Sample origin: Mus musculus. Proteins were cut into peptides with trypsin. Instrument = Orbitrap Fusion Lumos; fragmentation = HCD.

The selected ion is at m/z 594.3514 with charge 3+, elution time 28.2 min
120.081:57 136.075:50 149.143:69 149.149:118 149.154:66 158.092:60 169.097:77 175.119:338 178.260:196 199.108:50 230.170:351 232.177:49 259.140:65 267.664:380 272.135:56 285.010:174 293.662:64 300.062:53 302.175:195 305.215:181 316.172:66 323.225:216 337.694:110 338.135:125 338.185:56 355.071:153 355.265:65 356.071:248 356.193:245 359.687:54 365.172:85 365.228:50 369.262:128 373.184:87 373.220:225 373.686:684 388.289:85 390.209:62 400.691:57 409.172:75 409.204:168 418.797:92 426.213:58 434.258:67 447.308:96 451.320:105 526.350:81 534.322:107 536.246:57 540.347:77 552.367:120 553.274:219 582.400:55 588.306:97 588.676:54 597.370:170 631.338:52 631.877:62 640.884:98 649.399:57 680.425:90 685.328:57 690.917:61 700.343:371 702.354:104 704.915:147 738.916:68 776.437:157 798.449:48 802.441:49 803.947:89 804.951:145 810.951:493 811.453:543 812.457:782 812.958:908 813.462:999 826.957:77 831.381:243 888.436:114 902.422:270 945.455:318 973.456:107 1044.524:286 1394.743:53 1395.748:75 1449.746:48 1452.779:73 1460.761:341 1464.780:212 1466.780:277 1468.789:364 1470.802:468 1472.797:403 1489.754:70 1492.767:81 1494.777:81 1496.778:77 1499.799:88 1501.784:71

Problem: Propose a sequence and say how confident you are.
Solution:
1) (tmtpro)-K(tmtpro)VGWNSQPTR	99%

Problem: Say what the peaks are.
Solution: 175.119 y1, 945.455 y8, 1044.524 y9, 356.193 y3-NH3, 373.220 y3, 305.215 cleaved tag, 597.370 b5++, 704.915 b7++, 369.262 b1++, 888.436 y7, 702.354 y6, 640.884 b6++, 588.306 y5, 447.308 b3++, 418.797 b2++, 540.347 b4++, 259.140 y2-NH3, 631.877 b6-H2O++, 158.092 y1-NH3, 685.328 y6-NH3, 588.676 p-NH3+++

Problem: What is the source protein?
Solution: Isobutyryl-CoA dehydrogenase, mitochondrial (Acad8, Q9D7B6), residues 233 to 242.

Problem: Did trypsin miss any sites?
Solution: Yes; the enzyme missed 1, after K1.

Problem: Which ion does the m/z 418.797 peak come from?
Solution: For m/z 418.797, the assignment is b2++: the first 2 residues (KV), charge 2+.